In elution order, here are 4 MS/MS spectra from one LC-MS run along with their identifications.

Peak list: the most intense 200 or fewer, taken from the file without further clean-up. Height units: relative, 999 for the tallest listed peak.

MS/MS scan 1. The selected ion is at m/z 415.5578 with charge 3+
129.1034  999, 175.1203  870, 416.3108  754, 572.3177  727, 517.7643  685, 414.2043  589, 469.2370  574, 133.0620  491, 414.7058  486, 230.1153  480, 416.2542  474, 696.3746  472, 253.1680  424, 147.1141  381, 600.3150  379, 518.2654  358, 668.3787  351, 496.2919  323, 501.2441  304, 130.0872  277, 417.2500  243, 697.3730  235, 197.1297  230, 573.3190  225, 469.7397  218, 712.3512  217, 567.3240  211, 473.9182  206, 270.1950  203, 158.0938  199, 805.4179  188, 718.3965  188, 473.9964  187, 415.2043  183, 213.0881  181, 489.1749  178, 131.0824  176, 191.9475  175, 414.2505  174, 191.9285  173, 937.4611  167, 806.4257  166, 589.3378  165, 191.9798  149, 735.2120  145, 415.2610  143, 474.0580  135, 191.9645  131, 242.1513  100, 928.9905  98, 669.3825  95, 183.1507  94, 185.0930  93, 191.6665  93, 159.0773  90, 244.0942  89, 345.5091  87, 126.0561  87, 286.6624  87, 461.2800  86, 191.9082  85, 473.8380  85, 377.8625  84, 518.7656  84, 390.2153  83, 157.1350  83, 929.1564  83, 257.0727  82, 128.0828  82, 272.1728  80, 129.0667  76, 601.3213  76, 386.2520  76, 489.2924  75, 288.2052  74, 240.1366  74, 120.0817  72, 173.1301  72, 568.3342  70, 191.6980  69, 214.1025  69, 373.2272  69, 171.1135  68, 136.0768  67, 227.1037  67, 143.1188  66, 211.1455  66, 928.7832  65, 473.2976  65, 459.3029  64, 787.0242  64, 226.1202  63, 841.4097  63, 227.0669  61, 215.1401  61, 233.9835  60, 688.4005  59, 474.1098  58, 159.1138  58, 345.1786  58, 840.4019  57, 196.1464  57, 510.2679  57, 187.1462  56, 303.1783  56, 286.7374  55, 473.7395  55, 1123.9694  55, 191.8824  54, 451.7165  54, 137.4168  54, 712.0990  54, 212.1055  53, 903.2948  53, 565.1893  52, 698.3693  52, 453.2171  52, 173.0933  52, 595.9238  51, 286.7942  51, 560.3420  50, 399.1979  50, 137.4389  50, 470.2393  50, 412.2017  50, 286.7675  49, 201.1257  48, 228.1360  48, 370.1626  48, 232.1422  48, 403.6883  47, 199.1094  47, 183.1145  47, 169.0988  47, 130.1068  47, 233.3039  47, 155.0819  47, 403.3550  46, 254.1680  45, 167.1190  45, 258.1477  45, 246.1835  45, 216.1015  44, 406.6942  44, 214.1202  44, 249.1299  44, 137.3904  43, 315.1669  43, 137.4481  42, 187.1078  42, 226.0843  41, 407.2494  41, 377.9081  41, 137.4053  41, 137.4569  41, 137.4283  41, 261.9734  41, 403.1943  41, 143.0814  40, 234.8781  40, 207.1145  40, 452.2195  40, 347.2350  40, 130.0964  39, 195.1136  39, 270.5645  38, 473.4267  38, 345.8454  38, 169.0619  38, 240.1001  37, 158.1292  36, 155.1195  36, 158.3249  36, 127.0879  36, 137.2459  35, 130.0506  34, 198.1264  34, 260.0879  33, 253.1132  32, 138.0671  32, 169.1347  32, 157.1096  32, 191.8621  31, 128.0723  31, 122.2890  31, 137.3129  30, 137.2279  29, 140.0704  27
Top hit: LPPPQGQHSGAR
ID confidence: near certain, 99%
Ion assignments: 157.1096 y1-H2O, 158.0938 y1-NH3, 175.1203 y1, 183.1507 a2, 211.1455 b2, 216.1015 int SGA, 303.1783 y3, 345.5091 y10(3+), 345.8454 y10(3+) M+1, 377.8625 y11(3+), 390.2153 y4, 412.2017 y8-NH3(2+), 469.2370 y9(2+), 469.7397 y9(2+) M+1, 470.2393 y9(2+) M+2, 517.7643 y10(2+), 518.2654 y10(2+) M+1, 518.7656 y10(2+) M+2, 572.3177 b6-H2O, 573.3190 b6-H2O M+1, 712.3512 y7, 718.3965 b7, 840.4019 y8, 937.4611 y9

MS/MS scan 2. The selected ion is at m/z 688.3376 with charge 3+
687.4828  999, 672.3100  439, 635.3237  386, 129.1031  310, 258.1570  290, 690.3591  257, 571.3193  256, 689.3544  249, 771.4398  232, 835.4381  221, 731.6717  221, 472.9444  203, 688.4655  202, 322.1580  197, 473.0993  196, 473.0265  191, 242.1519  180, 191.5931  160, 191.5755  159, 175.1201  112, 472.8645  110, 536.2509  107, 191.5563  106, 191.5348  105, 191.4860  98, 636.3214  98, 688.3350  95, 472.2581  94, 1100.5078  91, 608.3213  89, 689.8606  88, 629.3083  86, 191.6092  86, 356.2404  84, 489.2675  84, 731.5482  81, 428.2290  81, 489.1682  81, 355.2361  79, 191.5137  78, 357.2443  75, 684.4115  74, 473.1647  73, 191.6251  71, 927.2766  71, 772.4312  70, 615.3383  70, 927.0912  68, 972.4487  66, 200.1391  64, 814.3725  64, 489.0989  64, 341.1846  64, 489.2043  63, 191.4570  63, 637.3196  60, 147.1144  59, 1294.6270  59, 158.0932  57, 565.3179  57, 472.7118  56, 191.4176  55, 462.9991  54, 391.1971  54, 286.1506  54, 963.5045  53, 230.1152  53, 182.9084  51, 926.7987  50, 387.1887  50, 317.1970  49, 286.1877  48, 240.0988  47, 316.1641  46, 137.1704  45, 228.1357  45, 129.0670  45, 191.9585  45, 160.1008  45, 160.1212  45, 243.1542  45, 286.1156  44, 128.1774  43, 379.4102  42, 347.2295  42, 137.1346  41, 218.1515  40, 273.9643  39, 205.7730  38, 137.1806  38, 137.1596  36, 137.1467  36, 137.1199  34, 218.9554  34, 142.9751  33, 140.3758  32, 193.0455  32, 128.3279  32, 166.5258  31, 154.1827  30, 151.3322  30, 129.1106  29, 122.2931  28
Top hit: KAGGQEQN[+0.9840]GTQQSIVVDM[+15.9949]R
ID confidence: very likely, 95%
Ion assignments: 158.0932 y1-NH3, 175.1201 y1, 200.1391 b2, 258.1570 y2-CH4SO, 286.1506 b6(2+), 322.1580 y2, 472.2581 y4-CH4SO, 536.2509 y4, 635.3237 y5, 636.3214 y5 M+1, 637.3196 y5 M+2, 684.4115 y6-CH4SO, 688.3350 precursor(3+), 771.4398 y7-CH4SO, 814.3725 b8, 835.4381 y7, 963.5045 y8, 972.4487 b10, 1100.5078 b11

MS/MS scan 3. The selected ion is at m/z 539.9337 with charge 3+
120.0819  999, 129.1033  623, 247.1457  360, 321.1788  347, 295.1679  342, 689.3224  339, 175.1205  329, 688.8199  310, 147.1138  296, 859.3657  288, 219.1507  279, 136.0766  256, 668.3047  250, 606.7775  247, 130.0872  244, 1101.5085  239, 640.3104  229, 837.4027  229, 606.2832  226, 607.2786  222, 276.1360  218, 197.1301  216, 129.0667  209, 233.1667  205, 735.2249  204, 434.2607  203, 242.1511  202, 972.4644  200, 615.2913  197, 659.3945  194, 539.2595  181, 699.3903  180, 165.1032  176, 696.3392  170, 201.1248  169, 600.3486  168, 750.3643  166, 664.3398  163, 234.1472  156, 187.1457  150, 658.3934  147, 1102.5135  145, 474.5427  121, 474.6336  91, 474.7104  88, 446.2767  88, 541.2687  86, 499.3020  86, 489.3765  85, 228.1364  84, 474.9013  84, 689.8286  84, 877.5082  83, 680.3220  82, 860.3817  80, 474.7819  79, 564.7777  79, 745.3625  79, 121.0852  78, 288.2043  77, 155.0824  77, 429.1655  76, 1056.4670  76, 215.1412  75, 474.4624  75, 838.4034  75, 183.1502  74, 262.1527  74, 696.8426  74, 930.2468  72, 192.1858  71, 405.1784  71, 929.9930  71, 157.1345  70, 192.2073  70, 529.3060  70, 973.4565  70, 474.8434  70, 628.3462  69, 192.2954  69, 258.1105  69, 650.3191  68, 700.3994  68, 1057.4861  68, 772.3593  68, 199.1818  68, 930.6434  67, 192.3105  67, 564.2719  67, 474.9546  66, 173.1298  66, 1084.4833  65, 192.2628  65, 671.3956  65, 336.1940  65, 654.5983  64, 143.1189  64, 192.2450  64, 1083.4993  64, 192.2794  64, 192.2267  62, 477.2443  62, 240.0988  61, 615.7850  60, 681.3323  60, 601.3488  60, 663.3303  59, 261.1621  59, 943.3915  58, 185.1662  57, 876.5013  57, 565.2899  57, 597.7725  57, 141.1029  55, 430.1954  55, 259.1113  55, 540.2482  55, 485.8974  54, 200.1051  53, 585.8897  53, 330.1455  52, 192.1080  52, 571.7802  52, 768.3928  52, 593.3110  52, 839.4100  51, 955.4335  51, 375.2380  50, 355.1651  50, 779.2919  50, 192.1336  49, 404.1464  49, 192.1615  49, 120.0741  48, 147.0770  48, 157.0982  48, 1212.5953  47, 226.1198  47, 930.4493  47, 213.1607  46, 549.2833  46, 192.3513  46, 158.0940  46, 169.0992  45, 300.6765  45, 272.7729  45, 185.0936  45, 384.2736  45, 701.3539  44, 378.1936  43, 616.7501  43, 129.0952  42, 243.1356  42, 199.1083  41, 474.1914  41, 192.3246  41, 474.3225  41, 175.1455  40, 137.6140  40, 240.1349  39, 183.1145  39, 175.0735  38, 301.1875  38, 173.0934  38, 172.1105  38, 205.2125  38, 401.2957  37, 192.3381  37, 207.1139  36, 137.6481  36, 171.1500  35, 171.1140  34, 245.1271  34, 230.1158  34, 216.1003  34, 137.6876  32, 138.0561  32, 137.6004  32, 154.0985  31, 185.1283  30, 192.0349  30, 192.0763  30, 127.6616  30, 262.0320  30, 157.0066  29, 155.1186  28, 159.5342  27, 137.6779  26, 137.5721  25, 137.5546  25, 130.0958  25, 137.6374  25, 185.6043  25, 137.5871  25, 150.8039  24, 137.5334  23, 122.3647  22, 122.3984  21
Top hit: GALFQEISSNDISSK plus a sodium ion in place of a proton (+21.982 Da), site not determined
ID confidence: very likely, 90%
Ion assignments: 120.0819 imm(F), 121.0852 imm(F) M+1, 129.0667 b2, 129.1033 y1-H2O, 130.0872 y1-NH3, 147.1138 y1, 234.1472 y2, 242.1511 b3, 321.1788 y3, 404.1464 int SSND, 430.1954 int SNDI, 434.2607 y4, 540.2482 int LFQE[+21.9819], 549.2833 y5, 606.2832 y11-H2O(2+), 606.7775 y11-NH3(2+), 607.2786 y11-NH3(2+) M+1, 615.2913 y11(2+), 640.3104 a6, 663.3303 y6, 668.3047 b6, 680.3220 y12-NH3(2+), 688.8199 y12(2+), 689.3224 y12(2+) M+1, 689.8286 y12(2+) M+2, 745.3625 y13(2+), 750.3643 y7, 772.3593 y14-NH3(2+), 837.4027 y8, 838.4034 y8 M+1, 839.4100 y8 M+2, 1083.4993 y10-H2O, 1084.4833 y10-NH3, 1101.5085 y10, 1102.5135 y10 M+1

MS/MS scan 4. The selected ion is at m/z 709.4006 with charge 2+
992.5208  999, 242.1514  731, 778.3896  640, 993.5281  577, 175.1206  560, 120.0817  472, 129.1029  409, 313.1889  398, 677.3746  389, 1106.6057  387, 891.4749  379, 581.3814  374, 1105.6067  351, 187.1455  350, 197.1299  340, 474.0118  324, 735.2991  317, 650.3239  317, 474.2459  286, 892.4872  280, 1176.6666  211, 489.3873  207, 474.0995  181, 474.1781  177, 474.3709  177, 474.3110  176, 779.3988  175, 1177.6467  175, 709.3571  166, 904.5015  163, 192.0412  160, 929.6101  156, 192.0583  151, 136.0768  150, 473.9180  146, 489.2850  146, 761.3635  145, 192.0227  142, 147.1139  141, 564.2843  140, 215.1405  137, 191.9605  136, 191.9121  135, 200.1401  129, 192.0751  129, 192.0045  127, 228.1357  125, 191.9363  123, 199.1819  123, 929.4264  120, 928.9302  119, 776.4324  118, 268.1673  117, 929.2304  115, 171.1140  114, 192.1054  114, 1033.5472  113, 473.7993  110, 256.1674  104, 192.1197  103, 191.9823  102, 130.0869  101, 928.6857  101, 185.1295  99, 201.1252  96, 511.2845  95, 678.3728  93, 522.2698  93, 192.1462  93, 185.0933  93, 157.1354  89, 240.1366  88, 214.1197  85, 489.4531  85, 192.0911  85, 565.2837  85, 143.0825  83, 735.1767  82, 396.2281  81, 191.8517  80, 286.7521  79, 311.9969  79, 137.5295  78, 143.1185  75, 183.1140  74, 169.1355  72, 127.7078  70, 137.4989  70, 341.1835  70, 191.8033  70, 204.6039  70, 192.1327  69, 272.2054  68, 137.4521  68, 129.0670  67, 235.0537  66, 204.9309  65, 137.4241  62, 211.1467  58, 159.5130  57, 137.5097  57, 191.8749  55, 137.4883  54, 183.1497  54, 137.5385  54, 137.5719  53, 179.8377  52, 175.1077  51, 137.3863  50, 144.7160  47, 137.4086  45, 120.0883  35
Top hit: AAVALTLQQEFAR
ID confidence: near certain, 99%
Ion assignments: 120.0817 imm(F), 143.0825 b2, 175.1206 y1, 242.1514 b3, 313.1889 b4, 522.2698 y4, 650.3239 y5, 761.3635 y6-NH3, 778.3896 y6, 779.3988 y6 M+1, 891.4749 y7, 992.5208 y8, 993.5281 y8 M+1, 1105.6067 y9, 1106.6057 y9 M+1

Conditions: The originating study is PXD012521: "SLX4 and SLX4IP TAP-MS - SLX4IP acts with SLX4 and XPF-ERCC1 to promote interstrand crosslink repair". Origin (species): Homo sapiens. Recorded for this sample: strain: HEK293T; material: cells; treatment: untreated; extract: tandem affinity purification (streptavidin and S-protein beads). The digesting enzyme was trypsin. The instrument was Q Exactive, and the fragmentation method was HCD.